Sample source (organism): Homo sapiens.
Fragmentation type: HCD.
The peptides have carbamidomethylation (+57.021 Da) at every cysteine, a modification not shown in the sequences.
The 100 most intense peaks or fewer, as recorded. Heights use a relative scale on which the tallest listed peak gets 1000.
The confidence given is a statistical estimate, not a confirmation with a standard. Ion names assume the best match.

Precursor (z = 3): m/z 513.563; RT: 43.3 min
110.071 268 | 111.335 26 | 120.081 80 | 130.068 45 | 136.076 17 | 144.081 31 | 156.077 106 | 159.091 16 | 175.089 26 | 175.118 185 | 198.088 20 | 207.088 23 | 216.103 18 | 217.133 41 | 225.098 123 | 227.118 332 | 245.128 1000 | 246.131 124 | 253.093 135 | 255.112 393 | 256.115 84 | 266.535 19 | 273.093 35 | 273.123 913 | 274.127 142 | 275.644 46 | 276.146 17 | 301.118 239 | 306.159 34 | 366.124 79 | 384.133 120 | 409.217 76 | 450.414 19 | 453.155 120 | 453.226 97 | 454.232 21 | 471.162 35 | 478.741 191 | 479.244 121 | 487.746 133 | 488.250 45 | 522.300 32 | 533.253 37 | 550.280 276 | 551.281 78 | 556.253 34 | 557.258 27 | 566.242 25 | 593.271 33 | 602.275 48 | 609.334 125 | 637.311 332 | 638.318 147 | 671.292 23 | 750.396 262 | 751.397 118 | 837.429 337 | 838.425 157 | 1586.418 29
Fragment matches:
175.118  y1 +R
306.159  y2 +M
453.226  y3 +F
227.118  y3++
550.280  y4 +P
275.644  y4++
637.311  y5 +S
750.396  y6 +I
837.429  y7 +S
487.746  y8++ +H
533.253  y4-NH3
478.741  y8-H2O++
301.118  b2-H2O
207.088  int HS-H2O
217.133  int PF-CO
225.098  int HS
245.128  int PF
253.093  int DH
384.133  int MDH
471.162  int MDHS
110.071  imm. H
120.081  imm. F
246.131  int PF M+1
276.146  y4++ M+1
454.232  y3 M+1
479.244  y8-H2O++ M+1
488.250  y8++ M+1
551.281  y4 M+1
638.318  y5 M+1
751.397  y6 M+1
838.425  y7 M+1
Top candidate: (ac)-EFMDHSISPFMR [0.99]
Chemical formula: C68H99N17O20S2; Backbone bonds with an ion: 8 of 11; Measured neutral mass: 1537.667 Da